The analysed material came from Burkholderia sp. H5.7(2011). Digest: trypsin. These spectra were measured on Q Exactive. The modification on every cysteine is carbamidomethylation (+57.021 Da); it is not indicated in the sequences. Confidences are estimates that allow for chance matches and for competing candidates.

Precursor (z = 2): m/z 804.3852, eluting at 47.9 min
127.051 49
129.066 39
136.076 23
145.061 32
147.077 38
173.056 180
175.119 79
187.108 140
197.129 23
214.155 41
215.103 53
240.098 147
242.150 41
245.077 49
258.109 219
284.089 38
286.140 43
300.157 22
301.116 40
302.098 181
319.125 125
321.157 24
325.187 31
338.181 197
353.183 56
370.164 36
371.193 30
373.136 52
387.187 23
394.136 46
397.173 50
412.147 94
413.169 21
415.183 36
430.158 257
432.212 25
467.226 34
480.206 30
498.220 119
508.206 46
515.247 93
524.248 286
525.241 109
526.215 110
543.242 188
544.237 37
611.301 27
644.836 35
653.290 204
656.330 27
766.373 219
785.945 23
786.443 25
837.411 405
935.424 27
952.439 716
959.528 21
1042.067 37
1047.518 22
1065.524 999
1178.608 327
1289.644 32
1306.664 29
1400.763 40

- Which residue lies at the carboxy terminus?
  That is arginine (R).

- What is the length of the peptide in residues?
  It has 14 residues.

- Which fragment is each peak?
  175.119 → y1+ +R
338.181 → y2+ +Y
467.226 → y3+ +E
524.248 → y4+ +G
653.290 → y5+ +E
766.373 → y6+ +L
837.411 → y7+ +A
952.439 → y8+ +D
1065.524 → y9+ +I
1178.608 → y10+ +I
1306.664 → y11+ +Q
173.056 → b2+ +GD
302.098 → b3+ +E
430.158 → b4+ +Q
543.242 → b5+ +I
656.330 → b6+ +I
321.157 → y2-NH3+
1047.518 → y9-H2O+
1289.644 → y11-NH3+
644.836 → y11-H2O++
284.089 → b3-H2O+
412.147 → b4-H2O+
526.215 → b5-NH3+
145.061 → a2+
515.247 → a5+
214.155 → int QI-CO
240.098 → int EQ-H2O
242.150 → int QI
245.077 → int DE
258.109 → int EQ
300.157 → int IDA
353.183 → int EQI-H2O
371.193 → int EQI
373.136 → int DEQ
136.076 → immonium Y

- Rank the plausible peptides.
  GDEQIIDALEGEYR
Reliability: almost certain, 99%

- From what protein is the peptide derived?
  Polyribonucleotide nucleotidyltransferase (pnp, A0A103Z2Z1, Burkholderia cepacia), residues 367 to 380; it is shared, with other genes numbering 1.